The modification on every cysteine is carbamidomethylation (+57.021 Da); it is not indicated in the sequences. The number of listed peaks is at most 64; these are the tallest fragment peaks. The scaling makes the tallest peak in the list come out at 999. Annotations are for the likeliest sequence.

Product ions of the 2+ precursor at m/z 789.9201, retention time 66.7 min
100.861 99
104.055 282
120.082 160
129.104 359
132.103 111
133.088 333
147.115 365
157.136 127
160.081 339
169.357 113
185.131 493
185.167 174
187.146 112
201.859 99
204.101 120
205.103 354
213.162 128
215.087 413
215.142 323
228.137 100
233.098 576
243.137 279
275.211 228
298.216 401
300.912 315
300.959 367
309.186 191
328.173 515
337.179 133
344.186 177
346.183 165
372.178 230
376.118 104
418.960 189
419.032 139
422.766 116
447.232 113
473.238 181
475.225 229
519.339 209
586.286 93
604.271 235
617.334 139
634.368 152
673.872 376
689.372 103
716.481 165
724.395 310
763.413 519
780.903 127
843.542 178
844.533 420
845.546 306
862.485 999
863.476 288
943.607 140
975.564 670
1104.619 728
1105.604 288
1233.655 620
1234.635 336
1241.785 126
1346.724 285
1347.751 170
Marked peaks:
  104.06 imm. M
  129.10 y(1)-H2O
  147.12 y(1)
  185.17 int. IV-CO
  187.15 int. TL-CO
  205.10 a(2)
  213.16 int. IV
  215.09 b(2)-H2O
  215.14 int. TL
  233.10 b(2)
  243.14 int. LE
  275.21 y(2)
  328.17 b(3)-H2O
  344.19 int. TLE
  346.18 b(3)
  372.18 int. LEE
  447.23 a(4)
  475.23 b(4)
  519.34 y(4)
  604.27 b(5)
  617.33 y(10)++
  634.37 y(5)
  673.87 y(11)++
  724.40 y(12)++
  763.41 y(6)
  862.49 y(7)
  975.56 y(8)
  1104.62 y(9)
  1233.66 y(10)
Match: MTLEEIVEDMIKK (0.99)
Elemental formula: C68H119N15O23S2
Calculated monoisotopic mass: 1577.8045 Da
Share of listed intensity explained: 58%
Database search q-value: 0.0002
Source protein: Endolytic murein transglycosylase (mltG, A0A7Z8CXL3)
Location: 225-237
Precursor neutral mass: 1577.826 Da
Stretches of unproven order: M10-I11

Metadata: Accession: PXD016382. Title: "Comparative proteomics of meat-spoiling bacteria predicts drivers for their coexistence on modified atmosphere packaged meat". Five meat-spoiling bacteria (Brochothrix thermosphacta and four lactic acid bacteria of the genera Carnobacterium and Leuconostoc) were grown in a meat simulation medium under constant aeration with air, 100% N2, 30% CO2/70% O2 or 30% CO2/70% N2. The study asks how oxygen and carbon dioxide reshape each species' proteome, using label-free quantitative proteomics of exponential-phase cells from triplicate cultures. Sample conditions: material: bacterial cells; medium: meat simulation medium; time: exponential growth phase. Enzyme used for proteolysis: trypsin. Spectra were recorded on Q Exactive HF-X using HCD fragmentation.